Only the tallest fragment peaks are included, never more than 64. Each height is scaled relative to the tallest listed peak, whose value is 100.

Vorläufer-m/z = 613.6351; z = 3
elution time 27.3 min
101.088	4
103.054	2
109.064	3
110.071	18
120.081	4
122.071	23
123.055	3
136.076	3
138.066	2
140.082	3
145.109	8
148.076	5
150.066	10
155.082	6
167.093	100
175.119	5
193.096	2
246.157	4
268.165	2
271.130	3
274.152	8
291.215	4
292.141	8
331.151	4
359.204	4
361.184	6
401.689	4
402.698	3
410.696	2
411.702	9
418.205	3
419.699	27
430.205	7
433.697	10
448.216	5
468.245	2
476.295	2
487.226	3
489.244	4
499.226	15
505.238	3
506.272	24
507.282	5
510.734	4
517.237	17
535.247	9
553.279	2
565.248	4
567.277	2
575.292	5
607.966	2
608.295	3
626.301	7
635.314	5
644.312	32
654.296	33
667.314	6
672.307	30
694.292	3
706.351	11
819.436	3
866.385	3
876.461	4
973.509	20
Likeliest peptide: (itraq4)-ESSSHH(cam)PGIAEFPSR (0.90)
PTMs: an iTRAQ 4-plex tag on the N-terminus and carbamidomethylation on H6; Bond coverage: 13 of 14; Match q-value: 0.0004; Protein match: Fibrinogen alpha chain (FGA, P02671); Location: 559-573; Order taken from the database: P13-S14
Fragment annotation: 175.119 [y1]; 359.204 [y3]; 506.272 [y4]; 635.314 [y5]; 706.351 [y6]; 819.436 [y7]; 876.461 [y8]; 973.509 [y9]; 274.152 [b1]; 361.184 [b2]; 448.216 [b3]; 535.247 [b4]; 672.307 [b5]; 866.385 [b6]; 433.697 [b6(2+)]; 510.734 [b8(2+)]; 567.277 [b9(2+)]; 667.314 [b11(2+)]; 489.244 [y4-NH3]; 575.292 [y10-H2O(2+)]; 644.312 [y11-NH3(2+)]; 430.205 [b3-H2O]; 517.237 [b4-H2O]; 654.296 [b5-H2O]; 246.157 [a1]; 155.082 [int(PG)]; 268.165 [int(PGI)]; 292.141 [int(H(cam)P)]; 468.245 [int(PGIAE)]; 110.071 [Imm-H]; 120.081 [Imm-F]; 145.109 [intact tag]

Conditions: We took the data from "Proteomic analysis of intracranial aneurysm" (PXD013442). Species of origin: Homo sapiens. The enzyme used for digestion was trypsin. The measurements used LTQ Orbitrap as the mass spectrometer and HCD for fragmentation.